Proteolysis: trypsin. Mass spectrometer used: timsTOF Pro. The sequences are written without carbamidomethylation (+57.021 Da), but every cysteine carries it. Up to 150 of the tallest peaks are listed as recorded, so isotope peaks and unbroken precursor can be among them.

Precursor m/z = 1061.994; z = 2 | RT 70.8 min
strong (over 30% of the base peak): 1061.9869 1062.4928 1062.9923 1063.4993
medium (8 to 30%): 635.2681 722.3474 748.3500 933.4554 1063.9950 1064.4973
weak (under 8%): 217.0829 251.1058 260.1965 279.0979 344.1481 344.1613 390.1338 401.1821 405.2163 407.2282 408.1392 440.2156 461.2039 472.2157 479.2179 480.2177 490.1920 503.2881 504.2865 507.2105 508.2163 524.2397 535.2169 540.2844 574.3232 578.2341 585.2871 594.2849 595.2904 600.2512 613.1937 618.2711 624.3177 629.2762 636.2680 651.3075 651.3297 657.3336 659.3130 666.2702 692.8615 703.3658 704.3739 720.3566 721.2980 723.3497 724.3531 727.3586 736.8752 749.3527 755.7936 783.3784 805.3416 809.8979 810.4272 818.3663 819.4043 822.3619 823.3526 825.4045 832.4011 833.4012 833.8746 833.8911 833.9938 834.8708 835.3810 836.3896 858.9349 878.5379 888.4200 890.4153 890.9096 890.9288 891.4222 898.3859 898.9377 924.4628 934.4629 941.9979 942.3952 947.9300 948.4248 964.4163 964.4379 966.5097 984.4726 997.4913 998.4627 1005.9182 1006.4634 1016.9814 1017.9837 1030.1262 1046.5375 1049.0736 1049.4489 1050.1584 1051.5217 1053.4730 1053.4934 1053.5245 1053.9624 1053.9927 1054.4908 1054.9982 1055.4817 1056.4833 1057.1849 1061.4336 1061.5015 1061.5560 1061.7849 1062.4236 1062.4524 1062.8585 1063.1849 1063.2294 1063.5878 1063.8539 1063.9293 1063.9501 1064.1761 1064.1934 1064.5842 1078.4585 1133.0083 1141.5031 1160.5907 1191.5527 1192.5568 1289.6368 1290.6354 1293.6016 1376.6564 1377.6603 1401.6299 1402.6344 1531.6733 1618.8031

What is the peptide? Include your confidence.
DLDLHGAPYGYVPFCENR (confident)

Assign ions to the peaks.
578.2341	y4
822.3619	y6
1141.5031	y9
1401.6299	y11
833.8746	y14²⁺
890.4153	y15²⁺
947.9300	y16²⁺
344.1481	b3
594.2849	b5
651.3075	b6
722.3474	b7
819.4043	b8
401.1821	y3-NH3
805.3416	y6-NH3
964.4379	b9-H2O
1053.4730	prec-NH3²⁺
1061.9869	prec²⁺
595.2904	b5 isotope
723.3497	b7 isotope
724.3531	b7 2nd isotope
890.9096	y15²⁺ isotope
948.4248	y16²⁺ isotope
1062.4928	prec²⁺ isotope
1062.9923	prec²⁺ 2nd isotope
1063.4993	prec²⁺ 3rd isotope
1402.6344	y11 isotope

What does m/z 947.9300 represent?
m/z 947.9300 is identified as y16²⁺, representing the last 16 residues (DLHGAPYGYVPFCENR), charge 2+.

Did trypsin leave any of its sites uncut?
None were missed.

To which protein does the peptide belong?
PHD-type domain-containing protein (XAT740_LOCUS17707, A0A814N4J9, Adineta ricciae), residues 2536 to 2553 (not unique: other genes encoding it, 9).

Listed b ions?
b3, b5, b6, b7 and b8.